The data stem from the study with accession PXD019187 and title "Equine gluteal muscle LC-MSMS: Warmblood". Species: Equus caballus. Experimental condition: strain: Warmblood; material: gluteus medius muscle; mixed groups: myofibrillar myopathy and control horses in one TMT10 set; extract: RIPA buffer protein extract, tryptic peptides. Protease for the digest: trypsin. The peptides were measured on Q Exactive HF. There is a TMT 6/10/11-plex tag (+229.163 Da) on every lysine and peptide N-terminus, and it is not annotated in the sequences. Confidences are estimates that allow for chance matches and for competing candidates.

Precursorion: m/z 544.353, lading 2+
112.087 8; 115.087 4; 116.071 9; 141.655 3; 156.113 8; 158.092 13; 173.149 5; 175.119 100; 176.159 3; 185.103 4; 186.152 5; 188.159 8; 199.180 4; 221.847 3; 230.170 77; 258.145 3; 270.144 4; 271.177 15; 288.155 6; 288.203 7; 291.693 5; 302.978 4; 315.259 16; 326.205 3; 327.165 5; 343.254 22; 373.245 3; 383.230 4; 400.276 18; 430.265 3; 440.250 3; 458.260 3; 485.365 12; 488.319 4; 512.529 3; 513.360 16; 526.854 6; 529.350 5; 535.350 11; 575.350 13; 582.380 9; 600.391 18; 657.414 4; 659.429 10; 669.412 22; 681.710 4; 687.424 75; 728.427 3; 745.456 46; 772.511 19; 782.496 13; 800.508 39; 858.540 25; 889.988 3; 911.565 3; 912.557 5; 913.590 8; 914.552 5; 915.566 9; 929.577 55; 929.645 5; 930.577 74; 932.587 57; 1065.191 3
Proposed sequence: LGISSLIR
Probability: 99%
Competing matches: none in contention
PTMs: only the fixed ones; Chemical formula: C46[13C]4H91N12[15N]O13; Bond coverage: 7 of 7; From protein: Glycogen debranching enzyme (AGL, A8BQB4); Order taken from the database: none
Peaks accounted for:
- y_1, 175.119
- y_2, 288.203
- y_4, 488.319
- y_5, 575.350
- y_7, 745.456
- b_1, 343.254
- b_2, 400.276
- b_3, 513.360
- b_4, 600.391
- b_5, 687.424
- b_6, 800.508
- b_7, 913.590
- y_1-NH3, 158.092
- y_2-NH3, 271.177
- y_7-NH3, 728.427
- b_4-H2O, 582.380
- b_5-H2O, 669.412
- b_6-H2O, 782.496
- a_1, 315.259
- a_3, 485.365
- a_5, 659.429
- a_6, 772.511
- precursor-H2O^2, 535.350
- internal GIS, 258.145
- internal ISS-H2O, 270.144
- internal ISS, 288.155
- imm. R-NH3, 112.087
- intact tag, 230.170